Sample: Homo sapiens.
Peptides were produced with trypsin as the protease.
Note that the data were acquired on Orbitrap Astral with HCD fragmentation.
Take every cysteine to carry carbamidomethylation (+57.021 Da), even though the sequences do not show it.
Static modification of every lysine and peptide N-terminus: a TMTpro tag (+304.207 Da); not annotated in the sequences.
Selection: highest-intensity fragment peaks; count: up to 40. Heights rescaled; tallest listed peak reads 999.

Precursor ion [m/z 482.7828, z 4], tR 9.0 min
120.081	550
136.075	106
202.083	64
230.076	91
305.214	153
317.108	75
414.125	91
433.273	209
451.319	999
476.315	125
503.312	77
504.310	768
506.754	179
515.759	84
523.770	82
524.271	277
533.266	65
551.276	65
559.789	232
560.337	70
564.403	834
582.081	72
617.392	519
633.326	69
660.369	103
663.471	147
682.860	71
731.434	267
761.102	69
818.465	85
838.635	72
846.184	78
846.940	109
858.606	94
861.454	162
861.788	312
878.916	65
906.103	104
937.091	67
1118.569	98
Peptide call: AGALNSNDAFVLK (99%)
Elemental formula: C74[13C]14H144N18[15N]4O25; Theoretical neutral mass: 1927.1024 Da; Precursor mass error: -0.2 ppm; Stretches of unproven order: A1-G2, N7-A9
Explained peaks: {"y1": 451.319, "y2": 564.403, "y3": 663.471, "b2": 433.273, "b3": 504.310, "b4": 617.392, "b5": 731.434, "b6": 818.465, "b9": 1118.569, "a3": 476.315, "int NS": 202.083, "int ND": 230.076, "int SND": 317.108, "imm. F": 120.081, "intact tag": 305.214}